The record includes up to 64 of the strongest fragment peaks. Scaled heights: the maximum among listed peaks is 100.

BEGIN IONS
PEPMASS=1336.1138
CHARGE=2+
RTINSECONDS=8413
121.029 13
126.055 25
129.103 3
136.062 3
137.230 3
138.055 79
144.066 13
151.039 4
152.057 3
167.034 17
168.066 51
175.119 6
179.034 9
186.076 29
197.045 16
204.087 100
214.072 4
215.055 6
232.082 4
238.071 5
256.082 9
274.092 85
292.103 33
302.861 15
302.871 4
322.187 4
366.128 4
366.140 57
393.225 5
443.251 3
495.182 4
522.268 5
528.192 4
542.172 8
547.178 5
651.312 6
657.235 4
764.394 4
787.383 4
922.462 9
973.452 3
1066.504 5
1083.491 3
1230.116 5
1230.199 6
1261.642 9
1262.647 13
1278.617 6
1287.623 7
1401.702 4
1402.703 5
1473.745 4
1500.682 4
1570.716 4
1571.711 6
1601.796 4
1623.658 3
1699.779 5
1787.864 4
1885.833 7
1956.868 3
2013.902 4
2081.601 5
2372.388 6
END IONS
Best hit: LSLESEGAGEGAAAS[Phospho]PELSALEEAFR, probability 90%
Formula: C110H176N29O46P | Explained intensity: 12% | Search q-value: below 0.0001 | Precursor neutral mass: 2670.213 Da | Order not shown by the fragments: L1-E4, S5-A8, G9-E10, G11-A12, A13-S15, P16-L18, S19-A20
Assigned peaks: 175.119 y1, 322.187 y2, 393.225 y3, 443.251 b4, 522.268 y4, 651.312 y5, 764.394 y6, 787.383 b8, 922.462 y8, 973.452 b10, 1083.491 b12-H2O, 1261.642 y11, 1262.647 y11 iso1, 1401.702 y13-H3PO4, 1402.703 y13-H3PO4 iso1, 1570.716 y14, 1571.711 y14 iso1

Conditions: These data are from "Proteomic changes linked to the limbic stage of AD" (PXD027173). Species sampled: Homo sapiens. Sample conditions: material: brain tissue, entorhinal cortex; clinical group: Alzheimer's disease (Braak stage III-IV); extract: Fe(III)-IMAC phosphopeptide enrichment. The peptides come from proteins digested with trypsin. The instrument in this experiment was Q Exactive HF; ions were fragmented by HCD.